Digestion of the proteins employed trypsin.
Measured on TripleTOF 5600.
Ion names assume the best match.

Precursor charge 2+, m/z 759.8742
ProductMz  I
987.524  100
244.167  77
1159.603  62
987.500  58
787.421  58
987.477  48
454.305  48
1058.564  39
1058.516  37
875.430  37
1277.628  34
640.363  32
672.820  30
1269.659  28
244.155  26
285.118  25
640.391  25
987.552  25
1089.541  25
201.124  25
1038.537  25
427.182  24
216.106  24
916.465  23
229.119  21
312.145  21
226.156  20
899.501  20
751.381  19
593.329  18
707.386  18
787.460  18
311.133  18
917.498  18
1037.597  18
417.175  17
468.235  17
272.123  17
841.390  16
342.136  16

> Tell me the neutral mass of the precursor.
First m/z − 1.00728, then × 2: 1517.734 Da.

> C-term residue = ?
Lysine, K.

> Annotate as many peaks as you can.
y2 +PK = 244.167, y4 +PL = 454.305, y6 +GE = 640.363, y7 +F = 787.421, y8 +E = 916.465, y9 +A = 987.524, y10 +A = 1058.564, y11 +T = 1159.603, y2-H2O = 226.156, b4-H2O = 342.136, int AAE = 272.123

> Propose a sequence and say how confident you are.
SASNTAAEFGEPLPK (almost certain, 99%)

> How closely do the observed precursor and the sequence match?
m/z calculated: 759.8754. Resulting error: -1.5 ppm.

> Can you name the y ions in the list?
y2, y4, y6, y7, y8, y9, y10 and y11.